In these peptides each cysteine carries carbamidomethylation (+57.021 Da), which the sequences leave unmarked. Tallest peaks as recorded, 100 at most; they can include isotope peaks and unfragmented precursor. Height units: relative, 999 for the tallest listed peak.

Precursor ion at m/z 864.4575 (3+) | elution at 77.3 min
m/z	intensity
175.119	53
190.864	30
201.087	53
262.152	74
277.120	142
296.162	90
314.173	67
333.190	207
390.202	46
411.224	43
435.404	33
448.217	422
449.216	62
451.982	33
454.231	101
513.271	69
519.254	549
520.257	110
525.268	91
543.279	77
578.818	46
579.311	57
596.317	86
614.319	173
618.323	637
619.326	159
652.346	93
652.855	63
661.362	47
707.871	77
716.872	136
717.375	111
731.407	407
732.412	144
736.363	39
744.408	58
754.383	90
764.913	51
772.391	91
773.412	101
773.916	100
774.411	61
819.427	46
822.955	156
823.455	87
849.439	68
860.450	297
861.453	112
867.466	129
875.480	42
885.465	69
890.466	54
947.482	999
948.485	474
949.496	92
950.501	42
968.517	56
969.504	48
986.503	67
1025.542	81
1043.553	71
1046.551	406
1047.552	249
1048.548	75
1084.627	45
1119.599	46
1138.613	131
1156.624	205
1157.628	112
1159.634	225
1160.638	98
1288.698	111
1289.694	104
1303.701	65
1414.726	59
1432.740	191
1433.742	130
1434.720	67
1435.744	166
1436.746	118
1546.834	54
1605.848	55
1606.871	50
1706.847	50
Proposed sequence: EALASAAGTLTGIFELVSELVADASR
Match confidence: 0.99
Formula: C113H187N29O40
Error: +0.6 ppm
Intensity explained: 77%
Cleavages seen: 20 of 25
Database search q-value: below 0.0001
Observed mass: 2590.351 Da
Peak annotations: 175.12 [y1]; 201.09 [b2]; 262.15 [y2]; 277.12 [FE internal]; 296.16 [b3-H2O]; 314.17 [b3]; 333.19 [y3]; 390.20 [IFE internal]; 448.22 [y4]; 449.22 [y4 isotope]; 454.23 [b5-H2O]; 519.25 [y5]; 520.26 [y5 isotope]; 525.27 [b6-H2O]; 543.28 [b6]; 614.32 [b7]; 618.32 [y6]; 619.33 [y6 isotope]; 731.41 [y7]; 732.41 [y7 isotope]; 754.38 [b9-H2O]; 772.39 [b9]; 860.45 [y8]; 861.45 [y8 isotope]; 867.47 [b10-H2O]; 885.47 [b10]; 947.48 [y9]; 948.49 [y9 isotope]; 949.50 [y9 2nd isotope]; 950.50 [y9 3rd isotope]; 968.52 [b11-H2O]; 1046.55 [y10]; 1047.55 [y10 isotope]; 1048.55 [y10 2nd isotope]; 1138.61 [b13-H2O]; 1156.62 [b13]; 1157.63 [b13 isotope]; 1159.63 [y11]; 1160.64 [y11 isotope]; 1303.70 [b14]; 1414.73 [b15-H2O]; 1432.74 [b15]; 1433.74 [b15 isotope]; 1435.74 [y13]; 1436.75 [y13 isotope]; 1605.85 [y15]

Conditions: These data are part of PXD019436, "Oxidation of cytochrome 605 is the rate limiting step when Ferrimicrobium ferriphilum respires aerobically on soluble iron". Sample: Ferrimicrobium acidiphilum DSM 19497. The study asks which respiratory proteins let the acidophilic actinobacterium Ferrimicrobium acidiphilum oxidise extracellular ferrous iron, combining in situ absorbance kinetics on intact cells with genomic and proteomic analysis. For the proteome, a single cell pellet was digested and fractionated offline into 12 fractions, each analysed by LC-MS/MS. Sample conditions: strain: DSM 19497; material: cells. Protein cleavage by trypsin. The peptide ions were fragmented by HCD; the mass spectrometer was Orbitrap Fusion.